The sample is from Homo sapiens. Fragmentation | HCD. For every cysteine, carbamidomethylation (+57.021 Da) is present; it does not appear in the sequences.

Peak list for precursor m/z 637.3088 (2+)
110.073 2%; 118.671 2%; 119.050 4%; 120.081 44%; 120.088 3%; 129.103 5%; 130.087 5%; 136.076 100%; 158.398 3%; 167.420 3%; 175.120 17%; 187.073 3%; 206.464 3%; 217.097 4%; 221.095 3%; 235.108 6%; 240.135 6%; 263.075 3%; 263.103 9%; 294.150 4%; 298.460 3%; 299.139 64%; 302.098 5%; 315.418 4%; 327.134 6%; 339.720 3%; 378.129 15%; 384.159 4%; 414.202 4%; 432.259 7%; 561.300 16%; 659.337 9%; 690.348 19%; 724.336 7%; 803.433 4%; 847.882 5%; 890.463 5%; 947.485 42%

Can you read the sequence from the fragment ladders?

The precursor appears at m/z 637.3088 with charge 2+; its neutral mass is 1272.603 Da.

y ions: C-terminus first, starting mass water plus a proton (19.018):
y1 175.120: +156.102 = R
y3 432.259: +257.139 = possibly E + K, or R + T (order not shown)
y4 561.300: +129.041 = E
y5 690.348: +129.048 = E
y6 803.433: +113.085 = L/I
y7 890.463: +87.030 = S
y8 947.485: +57.022 = G
From the final y ion to the whole peptide (MH+): 326.13 = perhaps Y + Y

b-ion ladder, read starting at the N-terminus, from a single proton (1.007):
b2 327.134: +326.127 = perhaps Y + Y
b3 384.159: +57.025 = G

Partial sequence: [gap 326.127]GSLEE[gap 257.139]R. Any L could be I.

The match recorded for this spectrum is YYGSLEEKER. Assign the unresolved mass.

326.127 Da is YY, whose residues add up to 326.127.
257.139 Da is KE, whose residues add up to 257.138.
The peptide's calculated mass is 1272.599 Da.

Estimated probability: 99%
Identified fragments: 136.08 imm Y, 175.12 y1, 221.10 internal-YG, 299.14 a2, 327.13 b2, 384.16 b3, 432.26 y3, 561.30 y4, 690.35 y5, 803.43 y6, 890.46 y7, 947.49 y8